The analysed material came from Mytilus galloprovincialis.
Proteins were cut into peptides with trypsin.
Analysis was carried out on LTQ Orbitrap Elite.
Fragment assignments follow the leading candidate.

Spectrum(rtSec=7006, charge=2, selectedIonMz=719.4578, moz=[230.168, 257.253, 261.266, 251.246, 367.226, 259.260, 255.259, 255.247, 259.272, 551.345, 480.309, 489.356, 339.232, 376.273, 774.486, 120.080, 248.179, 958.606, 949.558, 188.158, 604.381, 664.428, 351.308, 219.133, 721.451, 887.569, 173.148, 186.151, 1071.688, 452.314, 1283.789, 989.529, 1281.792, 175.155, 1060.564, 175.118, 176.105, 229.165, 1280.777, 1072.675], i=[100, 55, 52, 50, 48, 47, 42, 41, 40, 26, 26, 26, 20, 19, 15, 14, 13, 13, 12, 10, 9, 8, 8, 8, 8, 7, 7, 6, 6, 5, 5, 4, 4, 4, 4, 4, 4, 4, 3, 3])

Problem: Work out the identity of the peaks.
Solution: 376.273: y1, 489.356: y2, 604.381: y3, 774.486: y5, 887.569: y6, 958.606: y7, 1071.688: y8, 367.226: b1, 480.309: b2, 551.345: b3, 664.428: b4, 721.451: b5, 949.558: b7, 339.232: a1, 452.314: a2, 230.168: intact tag

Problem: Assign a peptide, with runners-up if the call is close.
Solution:
1. [+229.1629]-HLALGLDLK[+229.1629]	almost certain

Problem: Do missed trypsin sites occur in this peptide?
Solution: None present.

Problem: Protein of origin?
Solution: Vitellinogen open beta-sheet domain-containing protein (MGAL_10B011716, A0A8B6HL13), residues 638 to 646; it is shared, with other genes numbering 1.

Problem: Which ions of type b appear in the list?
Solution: b1, b2, b3, b4, b5 and b7.

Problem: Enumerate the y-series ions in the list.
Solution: y1, y2, y3, y5, y6, y7 and y8.